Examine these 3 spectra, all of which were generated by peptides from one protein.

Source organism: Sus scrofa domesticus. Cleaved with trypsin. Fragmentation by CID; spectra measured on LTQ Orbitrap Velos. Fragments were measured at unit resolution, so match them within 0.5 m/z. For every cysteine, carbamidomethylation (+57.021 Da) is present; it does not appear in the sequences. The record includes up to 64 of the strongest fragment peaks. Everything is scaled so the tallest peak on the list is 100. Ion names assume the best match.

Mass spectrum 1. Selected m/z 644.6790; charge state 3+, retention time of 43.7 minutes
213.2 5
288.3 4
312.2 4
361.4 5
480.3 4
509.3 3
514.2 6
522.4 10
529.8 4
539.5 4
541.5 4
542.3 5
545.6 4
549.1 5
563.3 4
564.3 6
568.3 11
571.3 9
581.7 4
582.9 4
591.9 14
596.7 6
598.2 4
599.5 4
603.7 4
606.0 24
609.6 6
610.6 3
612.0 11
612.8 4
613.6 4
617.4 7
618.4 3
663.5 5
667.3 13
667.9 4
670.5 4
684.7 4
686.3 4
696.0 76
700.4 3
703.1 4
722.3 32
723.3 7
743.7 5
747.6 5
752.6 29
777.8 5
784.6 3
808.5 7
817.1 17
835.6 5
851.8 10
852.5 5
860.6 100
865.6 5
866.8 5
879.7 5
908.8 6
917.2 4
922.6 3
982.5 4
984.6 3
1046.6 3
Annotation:
860.6 y16^2+
696.0 y13^2+
722.3 y6
752.6 y14^2+
606.0 b12^2+
817.1 y15^2+
667.3 y12^2+
612.0 y17^3+
851.8 y16-H2O^2+ or y16-NH3^2+
571.3 a6
723.3 y6 iso1
564.3 y4
835.6 y7
213.2 b2
542.3 b5
879.7 b17^2+
288.3 y2
917.2 y17^2+
What it could be:
  VLSELGGKAQNLSAM(ox)EIR	99%

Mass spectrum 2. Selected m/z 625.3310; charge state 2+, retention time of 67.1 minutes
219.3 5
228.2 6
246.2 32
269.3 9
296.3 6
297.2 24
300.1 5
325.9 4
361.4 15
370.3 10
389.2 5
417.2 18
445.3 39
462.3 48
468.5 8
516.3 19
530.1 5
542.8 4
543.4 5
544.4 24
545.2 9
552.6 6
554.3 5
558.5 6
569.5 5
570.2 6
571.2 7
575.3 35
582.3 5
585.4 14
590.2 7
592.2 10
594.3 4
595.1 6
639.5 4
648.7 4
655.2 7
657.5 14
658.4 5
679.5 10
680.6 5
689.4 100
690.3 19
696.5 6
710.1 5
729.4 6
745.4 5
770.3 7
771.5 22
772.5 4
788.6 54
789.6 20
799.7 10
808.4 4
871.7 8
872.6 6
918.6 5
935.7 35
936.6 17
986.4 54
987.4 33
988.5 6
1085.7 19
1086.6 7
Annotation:
689.4 y6
986.4 b8-H2O
788.6 y7
462.3 y4 or b3
445.3 b3-NH3 or y4-NH3
575.3 y5
935.7 y8
987.4 b8-H2O iso1
246.2 y2
297.2 b2-H2O
544.4 b4-NH3
771.5 y7-NH3 or b6-NH3
789.6 y7 iso1
690.3 y6 iso1
1085.7 b9-H2O
936.6 y8 iso1
361.4 y3
657.5 b5-H2O
545.2 b4-NH3 iso1
468.5 y8^2+
228.2 y2-H2O
543.4 b4-H2O
918.6 y8-NH3
What it could be:
  QWFVNITDVK	99%

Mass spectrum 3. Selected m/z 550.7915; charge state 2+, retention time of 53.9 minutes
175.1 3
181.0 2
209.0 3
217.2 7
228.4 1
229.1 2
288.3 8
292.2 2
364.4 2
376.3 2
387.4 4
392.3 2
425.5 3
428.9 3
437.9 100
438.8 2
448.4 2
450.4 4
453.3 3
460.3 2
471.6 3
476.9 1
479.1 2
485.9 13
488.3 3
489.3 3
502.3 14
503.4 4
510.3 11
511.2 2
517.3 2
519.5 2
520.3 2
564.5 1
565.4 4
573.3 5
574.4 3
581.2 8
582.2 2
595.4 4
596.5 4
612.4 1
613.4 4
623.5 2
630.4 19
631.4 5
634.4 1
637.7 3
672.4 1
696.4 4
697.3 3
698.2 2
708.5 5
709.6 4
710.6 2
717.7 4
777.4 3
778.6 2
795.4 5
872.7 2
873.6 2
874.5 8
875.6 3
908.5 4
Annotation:
437.9 y8^2+
630.4 y6
502.3 y4
510.3 b5-H2O
874.5 y8
288.3 y2
631.4 y6 iso1
795.4 b8-H2O
387.4 y3
613.4 y6-NH3
908.5 b9-H2O
503.4 y4 iso1
453.3 b4-H2O
777.4 y7
175.1 y1
209.0 b2-H2O
875.6 y8 iso1
511.2 b5-H2O iso1
What it could be:
  EPPFGADVLR	99%

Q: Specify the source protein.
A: Isoleucine--tRNA ligase, mitochondrial (IARS2, A0A0B8RZH4).

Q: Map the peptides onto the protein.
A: VLSELGGKAQNLSAMEIR (92-109), QWFVNITDVK (408-417), EPPFGADVLR (616-625).

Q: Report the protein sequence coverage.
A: 38 of 940 amino acid residues (4%).